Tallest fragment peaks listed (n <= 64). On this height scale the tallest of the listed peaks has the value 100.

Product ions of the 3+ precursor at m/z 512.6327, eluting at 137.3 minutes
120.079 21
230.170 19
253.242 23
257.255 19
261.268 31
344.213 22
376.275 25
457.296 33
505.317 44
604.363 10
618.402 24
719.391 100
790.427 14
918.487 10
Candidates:
- (tmt)-NLFDAQLEK(tmt) [confident]
Formula: C64[13C]8H116N14[15N]2O20
Monoisotopic mass: 1534.8761 Da
Bond coverage: 8 of 8
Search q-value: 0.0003
Protein: Link domain-containing protein (MGAL_10B058414, A0A8B6BRW7)
Protein positions: 53-61
Observed mass: 1534.876 Da
Peaks accounted for: 120.079 is imm(F); 230.170 is whole tag; 344.213 is b1; 376.275 is y1; 457.296 is b2; 505.317 is y2; 604.363 is b3; 618.402 is y3; 719.391 is b4; 790.427 is b5; 918.487 is b6

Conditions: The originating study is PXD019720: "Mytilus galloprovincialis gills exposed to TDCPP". Organism(s): Mytilus galloprovincialis. Recorded for this sample: run type: fraction series; material: gills; mixed conditions: control, solvent control (acetone) and TDCPP 10 µg/L at 7 and 28 days; extract: high pH reversed-phase peptide fraction; fraction: fraction 5. enzyme=trypsin. Spectra were acquired on LTQ Orbitrap Elite.